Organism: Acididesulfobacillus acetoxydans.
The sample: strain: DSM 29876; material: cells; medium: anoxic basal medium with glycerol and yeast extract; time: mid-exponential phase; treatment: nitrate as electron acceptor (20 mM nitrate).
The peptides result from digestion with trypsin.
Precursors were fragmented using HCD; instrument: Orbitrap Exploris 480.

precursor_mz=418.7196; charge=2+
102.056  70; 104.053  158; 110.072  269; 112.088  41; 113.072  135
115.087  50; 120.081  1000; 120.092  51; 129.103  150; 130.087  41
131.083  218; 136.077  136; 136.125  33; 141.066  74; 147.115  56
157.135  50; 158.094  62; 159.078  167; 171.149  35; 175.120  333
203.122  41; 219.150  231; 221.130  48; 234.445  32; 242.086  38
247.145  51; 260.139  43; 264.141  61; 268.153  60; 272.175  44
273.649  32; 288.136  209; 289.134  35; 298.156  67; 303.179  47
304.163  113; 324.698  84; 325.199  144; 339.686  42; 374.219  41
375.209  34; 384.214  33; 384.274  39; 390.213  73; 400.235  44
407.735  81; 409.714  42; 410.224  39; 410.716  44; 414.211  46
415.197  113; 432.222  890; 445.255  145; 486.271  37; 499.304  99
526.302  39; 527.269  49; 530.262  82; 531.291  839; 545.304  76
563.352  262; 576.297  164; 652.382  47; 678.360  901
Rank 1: GTFVQER
Match confidence: 99%
Lower-ranked matches: -
Modified residues: none; Elemental formula: C36H57N11O12; Theoretical neutral mass: 835.4188 Da; Cleavages seen: 5 of 6; Species: Acididesulfobacillus acetoxydans; Precursor neutral mass: 835.425 Da
Ion assignments:
Imm-E: 102.056
Imm-R-NH3: 112.088
Imm-F: 120.081
a2+: 131.083
b2-H2O+: 141.066
y1-NH3+: 158.094
b2+: 159.078
y1+: 175.120
FV-CO internal: 219.150
FV internal: 247.145
b3-H2O+: 288.136
y2+: 304.163
y5++: 339.686
p-H2O++: 409.714
y3-H2O+: 414.211
y3-NH3+: 415.197
y3+: 432.222
y4+: 531.291
y5+: 678.360
Further peaks fit a co-eluting peptide: RDKYLMAQAR/3 at m/z 417.89, with y3+ 374.219, b3+ 400.235, y4+ 445.255, y5+ 576.297